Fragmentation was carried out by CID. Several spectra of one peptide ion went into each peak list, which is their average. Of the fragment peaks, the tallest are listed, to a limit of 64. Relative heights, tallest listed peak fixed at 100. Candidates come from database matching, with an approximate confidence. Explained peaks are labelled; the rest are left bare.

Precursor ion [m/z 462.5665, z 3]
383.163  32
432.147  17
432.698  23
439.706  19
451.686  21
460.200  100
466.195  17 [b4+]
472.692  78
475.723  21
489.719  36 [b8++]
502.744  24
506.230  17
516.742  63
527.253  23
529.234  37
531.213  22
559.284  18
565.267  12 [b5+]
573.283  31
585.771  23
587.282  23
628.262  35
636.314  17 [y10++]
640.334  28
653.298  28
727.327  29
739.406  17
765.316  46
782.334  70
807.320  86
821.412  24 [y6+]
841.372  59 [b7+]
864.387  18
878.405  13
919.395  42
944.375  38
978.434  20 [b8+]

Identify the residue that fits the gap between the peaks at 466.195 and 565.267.
Peak-to-peak difference 99.072; matches valine (V), residue mass 99.068.

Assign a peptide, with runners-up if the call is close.
* NVDHVFEHLLY [99%]

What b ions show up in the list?
b4, b5, b7 and b8.

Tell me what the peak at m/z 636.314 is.
The signal at m/z 636.314 corresponds to y10++, namely the last 10 residues (VDHVFEHLLY), charge 2+.